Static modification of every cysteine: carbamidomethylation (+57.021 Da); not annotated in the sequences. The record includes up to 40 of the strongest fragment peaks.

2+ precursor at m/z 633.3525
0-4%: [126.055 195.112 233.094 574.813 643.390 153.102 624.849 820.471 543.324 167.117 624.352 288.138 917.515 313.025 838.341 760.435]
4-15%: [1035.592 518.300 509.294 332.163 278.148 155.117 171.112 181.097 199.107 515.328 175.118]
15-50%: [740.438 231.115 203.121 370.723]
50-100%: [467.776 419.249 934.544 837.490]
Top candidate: VMTPPPQGAVIR
Estimated confidence: very high, 99%
Modifications: none | Elemental formula: C56H96N16O15S | Monoisotopic mass: 1264.6962 Da | Error: -4.5 ppm | Explained intensity: 94% | Source protein: Tumor protein 63 (TP63, Q9H3D4) | Species: Homo sapiens | Observed mass: 1264.690 Da | Residues whose order the peaks leave open: V1-M2, G8-I11
Peak identities:
- 167.117: PP-CO internal
- 171.112: AV internal
- 175.118: y1
- 181.097: TP-H2O internal
- 195.112: PP internal
- 199.107: TP internal
- 203.121: a2
- 231.115: b2
- 233.094: MT internal
- 332.163: b3
- 370.723: y7++
- 419.249: y8++
- 467.776: y9++
- 509.294: y10-H2O++
- 515.328: y5
- 518.300: y10++
- 574.813: y11-H2O++
- 624.352: precursor-H2O++
- 643.390: y6
- 740.438: y7
- 820.471: y8-NH3
- 837.490: y8
- 917.515: y9-NH3
- 934.544: y9
- 1035.592: y10

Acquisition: The sample comes from Homo sapiens. The sample was digested using trypsin. Precursor fragmentation: HCD.